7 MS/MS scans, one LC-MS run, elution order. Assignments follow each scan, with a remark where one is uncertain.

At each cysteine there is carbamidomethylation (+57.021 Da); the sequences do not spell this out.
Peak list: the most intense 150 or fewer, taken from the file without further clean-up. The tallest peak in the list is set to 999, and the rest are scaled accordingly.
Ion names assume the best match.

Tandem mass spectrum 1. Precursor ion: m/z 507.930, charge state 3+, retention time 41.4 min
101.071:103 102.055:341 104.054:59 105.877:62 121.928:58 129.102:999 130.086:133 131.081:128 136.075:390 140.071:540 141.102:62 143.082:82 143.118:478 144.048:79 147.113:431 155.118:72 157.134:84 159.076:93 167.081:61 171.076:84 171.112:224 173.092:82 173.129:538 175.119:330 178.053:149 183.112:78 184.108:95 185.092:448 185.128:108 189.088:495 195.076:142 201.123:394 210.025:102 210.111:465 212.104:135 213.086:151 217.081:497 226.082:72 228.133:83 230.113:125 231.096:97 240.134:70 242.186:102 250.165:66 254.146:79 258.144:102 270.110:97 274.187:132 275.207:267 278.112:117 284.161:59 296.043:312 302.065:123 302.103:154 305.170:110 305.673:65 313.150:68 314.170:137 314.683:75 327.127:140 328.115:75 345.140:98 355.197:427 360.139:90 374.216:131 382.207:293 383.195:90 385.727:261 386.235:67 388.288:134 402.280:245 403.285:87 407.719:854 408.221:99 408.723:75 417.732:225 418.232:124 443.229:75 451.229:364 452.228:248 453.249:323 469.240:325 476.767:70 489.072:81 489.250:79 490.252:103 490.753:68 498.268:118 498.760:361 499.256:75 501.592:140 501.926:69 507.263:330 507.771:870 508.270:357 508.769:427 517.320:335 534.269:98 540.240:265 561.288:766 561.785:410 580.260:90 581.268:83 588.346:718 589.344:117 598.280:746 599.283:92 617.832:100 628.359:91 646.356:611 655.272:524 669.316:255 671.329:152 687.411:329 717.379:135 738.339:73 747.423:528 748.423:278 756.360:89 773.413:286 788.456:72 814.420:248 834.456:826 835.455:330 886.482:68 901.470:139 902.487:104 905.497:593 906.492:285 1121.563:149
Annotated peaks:
147.113	y1
275.207	y2
388.288	y3
747.423	y6
374.216	y6 2+
834.456	y7
417.732	y7 2+
905.497	y8
453.249	y8 2+
1121.563	y10
561.288	y10 2+
617.832	y11 2+
230.113	b2
129.102	y1-H2O
130.086	y1-NH3
250.165	y4-H2O 2+
628.359	y5-H2O
314.683	y5-H2O 2+
212.104	b2-H2O
213.086	b2-NH3
270.110	b3-NH3
382.207	b4-H2O
383.195	b4-NH3
469.240	b5-H2O
598.280	b6-H2O
669.316	b7-H2O
756.360	b8-H2O
101.071	a1
501.592	p-H2O 3+
240.134	int. GLS-H2O
258.144	int. GLS
360.139	int. TEE
102.055	Imm-E
418.232	y7 2+ isotope
501.926	p-H2O 3+ isotope
561.785	y10 2+ isotope
599.283	b6-H2O isotope
748.423	y6 isotope
835.455	y7 isotope
906.492	y8 isotope
Leading candidate: QTGLSEASTEELKK via the M+1 peak, 99%
Bond coverage: 9 of 13 | Protein: protein-N(pi)-phosphohistidine--sucrose phosphotransferase (BSQ49_00775, A0A3Q8CWW0) | Protein positions: 79-92 | Taxon: Liquorilactobacillus hordei | Order not fixed by the main ion series: Q1-T2, S5-E6, T9-E11

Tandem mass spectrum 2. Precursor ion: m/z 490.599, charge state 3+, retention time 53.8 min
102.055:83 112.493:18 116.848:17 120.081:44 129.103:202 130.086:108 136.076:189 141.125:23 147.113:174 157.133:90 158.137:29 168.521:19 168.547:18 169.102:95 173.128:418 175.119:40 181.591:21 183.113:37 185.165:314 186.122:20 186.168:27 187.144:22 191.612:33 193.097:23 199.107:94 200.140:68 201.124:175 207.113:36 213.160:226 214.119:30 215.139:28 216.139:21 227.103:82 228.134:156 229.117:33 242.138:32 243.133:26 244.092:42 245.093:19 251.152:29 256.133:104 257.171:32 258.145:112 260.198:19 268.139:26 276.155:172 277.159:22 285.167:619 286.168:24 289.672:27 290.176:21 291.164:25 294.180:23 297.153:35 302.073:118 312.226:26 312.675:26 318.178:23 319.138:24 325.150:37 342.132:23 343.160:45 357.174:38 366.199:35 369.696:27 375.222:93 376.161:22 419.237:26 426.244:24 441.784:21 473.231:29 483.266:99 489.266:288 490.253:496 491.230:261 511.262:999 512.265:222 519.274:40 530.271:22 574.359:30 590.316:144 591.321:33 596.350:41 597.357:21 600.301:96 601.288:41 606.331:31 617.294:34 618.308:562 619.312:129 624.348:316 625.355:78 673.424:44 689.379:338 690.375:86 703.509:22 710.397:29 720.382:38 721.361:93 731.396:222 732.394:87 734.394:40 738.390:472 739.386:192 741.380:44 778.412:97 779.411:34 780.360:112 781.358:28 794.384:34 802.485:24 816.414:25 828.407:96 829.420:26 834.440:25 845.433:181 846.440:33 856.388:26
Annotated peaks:
147.113	y1
276.155	y2
375.222	y3
618.308	y5
731.396	y6
366.199	y6 2+
845.433	y7
285.167	b2
191.612	b3 2+
511.262	b4
256.133	b4 2+
624.348	b5
312.675	b5 2+
738.390	b6
369.696	b6 2+
426.244	b7 2+
129.103	y1-H2O
130.086	y1-NH3
258.145	y2-H2O
600.301	y5-H2O
601.288	y5-NH3
828.407	y7-NH3
268.139	b2-NH3
606.331	b5-H2O
720.382	b6-H2O
721.361	b6-NH3
834.440	b7-NH3
257.171	a2
483.266	a4
596.350	a5
710.397	a6
186.122	int. NV-CO
199.107	int. PE-CO
200.140	int. LN-CO
201.124	int. VE-CO
214.119	int. NV
215.139	int. EL-CO
227.103	int. PE
228.134	int. LN
229.117	int. VE
243.133	int. EL
244.092	int. EN
325.150	int. ENV-H2O
343.160	int. ENV
357.174	int. ELN
102.055	Imm-E
277.159	y2 isotope
286.168	b2 isotope
512.265	b4 isotope
597.357	a5 isotope
619.312	y5 isotope
625.355	b5 isotope
732.394	y6 isotope
846.440	y7 isotope
Leading candidate: RQPELNIENVEK via the M+1 peak, 99%
Bond coverage: 9 of 11 | Protein: Pyruvate carboxylase (BSQ49_07335, A0A3Q8CDK1) | Protein positions: 785-796 | Taxon: Liquorilactobacillus hordei | Order not fixed by the main ion series: R1-Q2, E8-N9

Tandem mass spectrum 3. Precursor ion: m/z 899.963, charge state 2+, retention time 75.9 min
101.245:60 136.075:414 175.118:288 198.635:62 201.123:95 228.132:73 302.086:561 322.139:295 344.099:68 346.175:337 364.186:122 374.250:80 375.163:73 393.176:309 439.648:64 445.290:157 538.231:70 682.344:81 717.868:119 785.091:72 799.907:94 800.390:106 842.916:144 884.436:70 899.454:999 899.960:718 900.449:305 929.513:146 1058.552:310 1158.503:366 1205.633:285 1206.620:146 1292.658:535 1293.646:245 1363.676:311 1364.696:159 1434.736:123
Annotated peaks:
175.118	y1
374.250	y3
445.290	y4
929.513	y8
1058.552	y9
1205.633	y10
1292.658	y11
682.344	y12 2+
1434.736	y13
717.868	y13 2+
842.916	y15 2+
201.123	b2
364.186	b3
346.175	b3-H2O
899.454	p 2+
228.132	int. NL
322.139	int. SYA
393.176	int. SYAA
136.075	Imm-Y
899.960	p 2+ isotope
Leading candidate: ISYAASFENLQEAAKR via the M+1 peak, 99%
Bond coverage: 11 of 15 | Protein: Aminotransferase (BSQ49_04260, A0A3S6QNF0) | Protein positions: 364-379 | Taxon: Liquorilactobacillus hordei | Order not fixed by the main ion series: N9-E12, A14-K15

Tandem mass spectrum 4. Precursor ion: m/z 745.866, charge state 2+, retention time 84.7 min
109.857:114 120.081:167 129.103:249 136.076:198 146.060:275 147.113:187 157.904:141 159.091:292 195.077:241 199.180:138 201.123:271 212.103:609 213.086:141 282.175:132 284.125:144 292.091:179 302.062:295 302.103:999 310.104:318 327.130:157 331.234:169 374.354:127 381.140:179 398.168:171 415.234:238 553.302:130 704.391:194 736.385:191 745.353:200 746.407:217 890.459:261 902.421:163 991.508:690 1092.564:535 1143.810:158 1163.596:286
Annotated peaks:
147.113	y1
331.234	y3
890.459	y8
991.508	y9
1092.564	y10
1163.596	y11
212.103	b2
327.130	b3
398.168	b4
129.103	y1-H2O
195.077	b2-NH3
310.104	b3-NH3
381.140	b4-NH3
213.086	int. PD
284.125	int. PDA
Leading candidate: NPDATTADLMEAIK via the M+1 peak, 99%
Bond coverage: 7 of 13 | Protein: DNA gyrase subunit A (gyrA, A0A3S6QLM6) | Protein positions: 200-213 | Taxon: Liquorilactobacillus hordei | Order not fixed by the main ion series: N1-P2, A7-E11, A12-I13

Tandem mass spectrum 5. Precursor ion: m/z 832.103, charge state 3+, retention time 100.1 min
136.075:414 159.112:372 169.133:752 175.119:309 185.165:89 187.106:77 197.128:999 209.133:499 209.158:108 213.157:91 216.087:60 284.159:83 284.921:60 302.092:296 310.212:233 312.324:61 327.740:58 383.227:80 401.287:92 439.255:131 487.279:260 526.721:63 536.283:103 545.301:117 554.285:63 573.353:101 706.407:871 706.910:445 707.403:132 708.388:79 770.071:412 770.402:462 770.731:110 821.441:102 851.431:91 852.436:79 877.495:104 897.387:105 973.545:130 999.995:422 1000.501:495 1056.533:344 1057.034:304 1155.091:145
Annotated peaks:
175.119	y1
401.287	y3
973.545	y8
487.279	y8 2+
706.407	y12 2+
999.995	y17 2+
1056.533	y18 2+
770.071	y20 3+
187.106	b2
284.159	b3
383.227	b4
536.283	y9-NH3 2+
159.112	a2
310.212	int. PVI
439.255	int. PVIE
706.910	y12 2+ isotope
770.402	y20 3+ isotope
770.731	y20 3+ 2nd isotope
1000.501	y17 2+ isotope
1057.034	y18 2+ isotope
Leading candidate: SVPVIEDNNDPIIN(deam)GFRPDLLR, 90%
Bond coverage: 8 of 21 | Protein: Glutaredoxin-like protein NrdH (BSQ49_02855, A0A3Q8C8W4) | Protein positions: 50-71 | Taxon: Liquorilactobacillus hordei | Order not fixed by the main ion series: S1-V2, E6-D10, P11-N14, G15-D19

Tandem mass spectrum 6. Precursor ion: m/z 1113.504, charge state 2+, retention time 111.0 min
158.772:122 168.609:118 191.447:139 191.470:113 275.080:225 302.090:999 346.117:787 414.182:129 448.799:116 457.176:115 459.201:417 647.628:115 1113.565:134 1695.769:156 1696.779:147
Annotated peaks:
1695.769	y15
275.080	b2
346.117	b3
459.201	b4
1696.779	y15 isotope
Leading candidate: CNAIAPGMIM(ox)SDMTNVLDQK via the M+1 peak, 25%; or CNAIAPGM(ox)IMSDMTNVLDQK via the M+1 peak, 20%; or CNAIAPGMIMSDM(ox)TNVLDQK via the M+1 peak, 15%
Positional isomers that this scan does not fully resolve.

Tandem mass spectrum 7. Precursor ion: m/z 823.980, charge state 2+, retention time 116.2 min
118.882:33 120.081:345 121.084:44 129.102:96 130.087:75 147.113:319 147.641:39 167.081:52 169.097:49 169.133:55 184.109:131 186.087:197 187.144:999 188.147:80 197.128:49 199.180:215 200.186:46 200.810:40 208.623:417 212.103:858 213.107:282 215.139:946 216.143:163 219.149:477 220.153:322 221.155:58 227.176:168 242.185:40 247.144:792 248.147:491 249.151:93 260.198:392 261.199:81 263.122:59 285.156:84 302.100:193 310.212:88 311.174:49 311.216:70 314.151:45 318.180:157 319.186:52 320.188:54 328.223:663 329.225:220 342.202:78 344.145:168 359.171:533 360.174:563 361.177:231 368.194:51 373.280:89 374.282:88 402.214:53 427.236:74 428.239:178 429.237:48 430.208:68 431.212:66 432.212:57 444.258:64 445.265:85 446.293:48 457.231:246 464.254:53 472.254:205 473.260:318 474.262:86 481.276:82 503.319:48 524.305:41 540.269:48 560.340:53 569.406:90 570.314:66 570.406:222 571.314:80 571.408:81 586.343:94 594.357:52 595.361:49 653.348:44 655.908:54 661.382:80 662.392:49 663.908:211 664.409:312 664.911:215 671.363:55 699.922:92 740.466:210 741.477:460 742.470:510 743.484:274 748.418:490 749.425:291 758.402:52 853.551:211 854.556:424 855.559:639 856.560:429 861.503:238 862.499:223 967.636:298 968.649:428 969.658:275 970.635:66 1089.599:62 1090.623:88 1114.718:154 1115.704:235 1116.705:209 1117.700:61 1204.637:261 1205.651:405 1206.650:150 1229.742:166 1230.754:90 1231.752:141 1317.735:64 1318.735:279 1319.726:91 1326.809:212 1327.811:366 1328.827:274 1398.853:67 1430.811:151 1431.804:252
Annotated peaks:
147.113	y1
260.198	y2
446.293	y4
503.319	y5
560.340	y6
661.382	y7
748.418	y8
861.503	y9
1089.599	y11
1204.637	y12
1317.735	y13
1430.811	y14
215.139	b2
328.223	b3
671.363	b6
129.102	y1-H2O
130.087	y1-NH3
242.185	y2-H2O
197.128	b2-H2O
310.212	b3-H2O
653.348	b6-H2O
187.144	a2
342.202	int. LID
344.145	int. IDD
429.237	int. DLIS
457.231	int. LIDD
188.147	a2 isotope
216.143	b2 isotope
261.199	y2 isotope
329.225	b3 isotope
749.425	y8 isotope
1205.651	y12 isotope
1206.650	y12 2nd isotope
1318.735	y13 isotope
1431.804	y14 isotope
Leading candidate: TILIDDLISTGGSVLK via the M+2 peak, 99%
Bond coverage: 13 of 15 | Protein: Orotate phosphoribosyltransferase (pyrE, A0A3Q8CBS3) | Protein positions: 115-130 | Taxon: Liquorilactobacillus hordei | Order not fixed by the main ion series: T1-I2, S13-V14

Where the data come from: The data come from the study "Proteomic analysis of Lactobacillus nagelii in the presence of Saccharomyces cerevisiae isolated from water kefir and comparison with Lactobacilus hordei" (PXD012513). Label-free proteomics of water kefir lactic acid bacteria (Lactobacillus nagelii and Lactobacillus hordei) grown alone or in co-culture with Saccharomyces cerevisiae, to predict metabolic exchange between bacteria and yeast. Cultures were grown in water kefir medium for 10 h in triplicate; this dataset holds a single-culture L. hordei run. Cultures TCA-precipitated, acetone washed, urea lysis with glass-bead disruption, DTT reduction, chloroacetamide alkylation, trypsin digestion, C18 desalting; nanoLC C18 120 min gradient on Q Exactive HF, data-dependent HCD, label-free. Experimental condition: organism: Liquorilactobacillus hordei; strain: TMW 1.1822; material: whole culture cells; treatment: none (single culture); time: 10 hour; medium: water kefir medium. The digest was prepared with trypsin. MS/MS on Q Exactive HF, fragmentation by HCD.